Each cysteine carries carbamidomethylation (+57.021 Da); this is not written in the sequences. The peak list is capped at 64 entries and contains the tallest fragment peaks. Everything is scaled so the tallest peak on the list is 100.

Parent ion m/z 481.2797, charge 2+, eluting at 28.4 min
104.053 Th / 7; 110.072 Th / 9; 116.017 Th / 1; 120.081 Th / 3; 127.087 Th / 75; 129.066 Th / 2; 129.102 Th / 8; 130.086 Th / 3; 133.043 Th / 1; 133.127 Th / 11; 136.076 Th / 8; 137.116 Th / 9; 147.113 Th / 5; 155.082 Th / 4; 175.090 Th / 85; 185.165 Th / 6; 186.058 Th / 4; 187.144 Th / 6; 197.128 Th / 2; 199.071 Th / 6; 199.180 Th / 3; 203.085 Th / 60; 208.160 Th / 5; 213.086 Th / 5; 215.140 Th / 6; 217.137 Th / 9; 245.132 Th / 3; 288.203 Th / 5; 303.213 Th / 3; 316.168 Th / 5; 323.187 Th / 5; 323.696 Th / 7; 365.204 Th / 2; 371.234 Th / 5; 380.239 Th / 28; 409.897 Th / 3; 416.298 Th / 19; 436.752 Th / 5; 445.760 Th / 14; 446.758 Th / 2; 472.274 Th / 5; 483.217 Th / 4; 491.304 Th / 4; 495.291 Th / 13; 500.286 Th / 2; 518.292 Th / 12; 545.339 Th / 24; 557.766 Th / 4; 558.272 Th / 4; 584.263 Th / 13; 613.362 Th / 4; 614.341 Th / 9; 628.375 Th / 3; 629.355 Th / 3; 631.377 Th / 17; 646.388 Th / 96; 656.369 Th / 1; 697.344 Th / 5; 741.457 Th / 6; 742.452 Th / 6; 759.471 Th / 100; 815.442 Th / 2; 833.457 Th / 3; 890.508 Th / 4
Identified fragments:
147.113	y1 +K
303.213	y2 +R
416.298	y3 +L
545.339	y4 +E
646.388	y5 +T
323.696	y5²⁺
759.471	y6 +L
380.239	y6²⁺
890.508	y7 +M
445.760	y7²⁺
203.085	b2 +AM
316.168	b3 +L
815.442	b7
129.102	y1-H2O
130.086	y1-NH3
628.375	y5-H2O
629.355	y5-NH3
741.457	y6-H2O
371.234	y6-H2O²⁺
436.752	y7-H2O²⁺
175.090	a2
472.274	prec-H2O²⁺
187.144	LT-CO internal
197.128	LT-H2O internal
215.140	LT internal
217.137	ML-CO internal
245.132	ML internal
500.286	TELR internal
104.053	immonium M
Candidate: AMLTELRK
Estimated probability: 0.99
Mods: none; Formula: C41H76N12O12S; Calculated monoisotopic mass: 960.5426 Da; Mass error: +2.3 ppm; From protein: N-acylneuraminate-9-phosphatase (NANP, Q8TBE9); Stretches of unproven order: none

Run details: Species of origin: Homo sapiens. Peptides were produced with trypsin as the protease. Precursors were fragmented using HCD.